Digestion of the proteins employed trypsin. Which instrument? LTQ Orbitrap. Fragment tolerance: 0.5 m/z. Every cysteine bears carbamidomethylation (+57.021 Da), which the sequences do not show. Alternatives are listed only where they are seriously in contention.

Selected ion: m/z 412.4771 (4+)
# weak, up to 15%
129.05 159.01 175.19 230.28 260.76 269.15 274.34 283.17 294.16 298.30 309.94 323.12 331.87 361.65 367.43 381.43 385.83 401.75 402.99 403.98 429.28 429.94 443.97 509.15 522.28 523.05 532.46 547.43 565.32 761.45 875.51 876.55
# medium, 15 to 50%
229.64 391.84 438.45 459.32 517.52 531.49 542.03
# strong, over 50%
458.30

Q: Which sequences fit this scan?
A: HRVATPVNWKPGER, 99%

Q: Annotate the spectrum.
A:
159.01 → immonium W
175.19 → y1
229.64 → y4++
283.17 → b5++
294.16 → b2
331.87 → b6++
361.65 → y9+++
381.43 → b7++
438.45 → b8++
443.97 → y7++
458.30 → y4
459.32 → y4 13C
522.28 → b9-H2O++
531.49 → b9++
542.03 → y9++
547.43 → b5-H2O
565.32 → b5
761.45 → b7
875.51 → b8
876.55 → b8 13C

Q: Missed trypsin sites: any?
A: Count: 1. Location: after R2.

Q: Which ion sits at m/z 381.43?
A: m/z 381.43 is identified as b7++, representing the first 7 residues (HRVATPV), charge 2+.